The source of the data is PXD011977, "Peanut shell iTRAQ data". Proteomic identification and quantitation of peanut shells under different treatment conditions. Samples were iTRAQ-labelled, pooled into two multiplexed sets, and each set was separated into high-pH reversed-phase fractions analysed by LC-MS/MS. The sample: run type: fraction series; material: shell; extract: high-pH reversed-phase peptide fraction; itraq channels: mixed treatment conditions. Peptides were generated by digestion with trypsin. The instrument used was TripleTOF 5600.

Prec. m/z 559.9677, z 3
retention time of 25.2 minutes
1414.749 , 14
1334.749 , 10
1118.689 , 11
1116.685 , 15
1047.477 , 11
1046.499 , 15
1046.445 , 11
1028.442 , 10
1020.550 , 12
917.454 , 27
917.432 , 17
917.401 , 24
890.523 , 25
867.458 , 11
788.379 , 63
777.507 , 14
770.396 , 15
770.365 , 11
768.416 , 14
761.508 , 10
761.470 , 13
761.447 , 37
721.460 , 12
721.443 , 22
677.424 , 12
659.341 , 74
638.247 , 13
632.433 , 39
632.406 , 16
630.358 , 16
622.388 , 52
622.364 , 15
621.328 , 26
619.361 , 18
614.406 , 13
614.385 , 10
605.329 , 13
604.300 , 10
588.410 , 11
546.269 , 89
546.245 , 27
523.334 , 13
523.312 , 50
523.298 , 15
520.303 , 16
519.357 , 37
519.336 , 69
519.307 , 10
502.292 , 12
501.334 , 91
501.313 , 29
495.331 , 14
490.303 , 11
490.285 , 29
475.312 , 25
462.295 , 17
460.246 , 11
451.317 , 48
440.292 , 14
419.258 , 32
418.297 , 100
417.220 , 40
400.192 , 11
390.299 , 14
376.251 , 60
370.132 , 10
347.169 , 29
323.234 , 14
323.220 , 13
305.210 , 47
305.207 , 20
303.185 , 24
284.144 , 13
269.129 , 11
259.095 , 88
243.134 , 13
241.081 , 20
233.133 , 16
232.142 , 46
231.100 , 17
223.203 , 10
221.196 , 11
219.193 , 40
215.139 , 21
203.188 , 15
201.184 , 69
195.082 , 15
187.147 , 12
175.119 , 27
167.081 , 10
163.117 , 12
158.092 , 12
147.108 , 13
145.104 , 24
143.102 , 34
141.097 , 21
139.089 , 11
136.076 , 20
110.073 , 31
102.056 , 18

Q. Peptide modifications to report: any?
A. Yes. To be listed: an iTRAQ 8-plex tag on the N-terminus.

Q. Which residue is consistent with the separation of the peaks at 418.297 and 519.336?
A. Measured gap 101.039 versus residue mass 101.048: a match to threonine (T).

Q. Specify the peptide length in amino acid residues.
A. It contains 11 residues.

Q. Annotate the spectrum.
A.
175.119	y1
417.220	y3
546.269	y4
659.341	y5
788.379	y6
917.432	y7
418.297	b1
519.336	b2
632.433	b3
761.470	b4
890.523	b5
158.092	y1-NH3
400.192	y3-NH3
770.365	y6-H2O
501.334	b2-H2O
390.299	a1
102.056	E immonium
305.210	whole tag

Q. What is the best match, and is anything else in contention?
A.
* [iTRAQ8plex]-LTIEEEIENQR | confident, 99%

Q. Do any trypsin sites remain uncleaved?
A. None.